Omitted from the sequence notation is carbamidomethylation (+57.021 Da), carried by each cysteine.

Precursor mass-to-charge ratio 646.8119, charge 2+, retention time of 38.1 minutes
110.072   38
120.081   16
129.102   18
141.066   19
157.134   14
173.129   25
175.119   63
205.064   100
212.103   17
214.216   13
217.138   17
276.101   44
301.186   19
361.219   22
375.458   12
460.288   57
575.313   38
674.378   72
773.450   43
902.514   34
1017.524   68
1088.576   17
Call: M(ox)GADEVVDVSVR
Confidence: 99%
Lower-ranked matches: none in contention
Chemical formula: C52H89N15O21S | Calculated mass: 1291.6078 Da | Mass error: +1.1 ppm | Bond coverage: 8 of 11 | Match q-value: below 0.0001 | Measured neutral mass: 1291.609 Da | Order not fixed by the main ion series: M1-G2, D4-E5, S10-V11
Ion assignments: 141.07 [b2-CH4SO], 175.12 [y1], 205.06 [b2], 212.10 [b3-CH4SO], 276.10 [b3], 361.22 [y3], 460.29 [y4], 575.31 [y5], 674.38 [y6], 773.45 [y7], 1017.52 [y9]

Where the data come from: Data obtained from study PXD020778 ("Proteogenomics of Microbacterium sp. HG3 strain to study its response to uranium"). Sample source (organism): Microbacterium sp. Sample conditions: strain: HG3. The proteins underwent trypsin digestion. Spectra from Q Exactive HF.